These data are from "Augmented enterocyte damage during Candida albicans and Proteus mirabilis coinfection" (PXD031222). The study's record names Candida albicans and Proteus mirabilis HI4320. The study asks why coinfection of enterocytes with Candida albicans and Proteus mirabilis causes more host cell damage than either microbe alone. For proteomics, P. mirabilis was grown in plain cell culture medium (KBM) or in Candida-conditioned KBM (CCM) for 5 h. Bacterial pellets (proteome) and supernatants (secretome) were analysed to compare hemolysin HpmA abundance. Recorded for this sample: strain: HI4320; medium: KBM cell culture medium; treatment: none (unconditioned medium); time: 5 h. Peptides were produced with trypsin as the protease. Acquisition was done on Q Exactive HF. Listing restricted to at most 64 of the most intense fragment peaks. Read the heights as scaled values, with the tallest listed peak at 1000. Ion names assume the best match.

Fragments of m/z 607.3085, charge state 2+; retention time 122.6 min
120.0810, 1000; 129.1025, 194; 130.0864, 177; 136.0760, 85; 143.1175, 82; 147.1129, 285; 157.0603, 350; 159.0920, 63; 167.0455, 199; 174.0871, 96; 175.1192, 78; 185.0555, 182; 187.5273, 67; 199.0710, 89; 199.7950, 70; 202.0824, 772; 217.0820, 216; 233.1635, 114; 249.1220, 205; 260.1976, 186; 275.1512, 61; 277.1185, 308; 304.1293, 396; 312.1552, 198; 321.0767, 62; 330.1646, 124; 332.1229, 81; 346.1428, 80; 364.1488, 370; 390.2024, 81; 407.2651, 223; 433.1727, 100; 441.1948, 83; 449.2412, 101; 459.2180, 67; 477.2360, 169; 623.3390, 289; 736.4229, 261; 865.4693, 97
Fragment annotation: immonium F 120.0810, y(1)-H2O 129.1025, y(1)-NH3 130.0864, y(1) 147.1129, a(2) 174.0871, b(2)-NH3 185.0555, SE-H2O internal 199.0710, b(2) 202.0824, SE internal 217.0820, FE-CO internal 249.1220, y(2) 260.1976, FE internal 277.1185, ELS-H2O internal 312.1552, ELS internal 330.1646, b(3)-NH3 332.1229, SEF-H2O internal 346.1428, SEF internal 364.1488, FEL internal 390.2024, y(3) 407.2651, FELS internal 477.2360, y(5) 623.3390, y(6) 736.4229, y(7) 865.4693
What it could be:
1) SNFELSEFIK - 99%
Elemental formula: C56H84N12O18
Calculated monoisotopic mass: 1212.6027 Da
Mass error: -0.2 ppm
Share of listed intensity explained: 74%
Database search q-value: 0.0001
From protein: Phage protein (PMI0516, B4EV49)
Measured neutral mass: 1212.602 Da